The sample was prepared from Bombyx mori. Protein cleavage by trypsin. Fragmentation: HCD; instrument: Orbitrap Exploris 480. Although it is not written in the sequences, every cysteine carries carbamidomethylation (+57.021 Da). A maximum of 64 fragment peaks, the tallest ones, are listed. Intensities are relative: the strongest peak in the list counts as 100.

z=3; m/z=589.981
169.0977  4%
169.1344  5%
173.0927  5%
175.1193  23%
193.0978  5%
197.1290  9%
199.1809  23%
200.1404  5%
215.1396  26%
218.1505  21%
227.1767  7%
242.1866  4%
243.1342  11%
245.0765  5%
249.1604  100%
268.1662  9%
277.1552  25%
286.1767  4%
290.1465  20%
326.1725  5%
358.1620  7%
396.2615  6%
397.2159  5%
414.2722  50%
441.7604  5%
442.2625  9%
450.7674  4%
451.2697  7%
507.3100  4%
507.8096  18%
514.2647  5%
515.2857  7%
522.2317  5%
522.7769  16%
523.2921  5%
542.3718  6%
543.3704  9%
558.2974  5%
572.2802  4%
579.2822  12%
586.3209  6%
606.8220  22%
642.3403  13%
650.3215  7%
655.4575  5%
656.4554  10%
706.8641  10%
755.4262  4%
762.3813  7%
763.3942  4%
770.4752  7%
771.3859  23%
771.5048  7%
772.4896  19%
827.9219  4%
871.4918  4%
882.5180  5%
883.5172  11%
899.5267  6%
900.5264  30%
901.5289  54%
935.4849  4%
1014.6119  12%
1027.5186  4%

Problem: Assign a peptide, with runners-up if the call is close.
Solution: IIEEAPAPGLSEETRR
ID confidence: 99%

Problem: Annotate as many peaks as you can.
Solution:
| m/z | ion |
|---|---|
| 175.1193 | y1 +R |
| 522.7769 | y9^2+ |
| 558.2974 | y10^2+ +A |
| 606.8220 | y11^2+ +P |
| 642.3403 | y12^2+ +A |
| 706.8641 | y13^2+ +E |
| 771.3859 | y14^2+ +E |
| 827.9219 | y15^2+ +I |
| 227.1767 | b2 +II |
| 1027.5186 | y9-NH3 |
| 514.2647 | y9-NH3^2+ |
| 762.3813 | y14-H2O^2+ |
| 199.1809 | a2 |
| 268.1662 | internal PGL |
| 523.2921 | internal PAPGLS |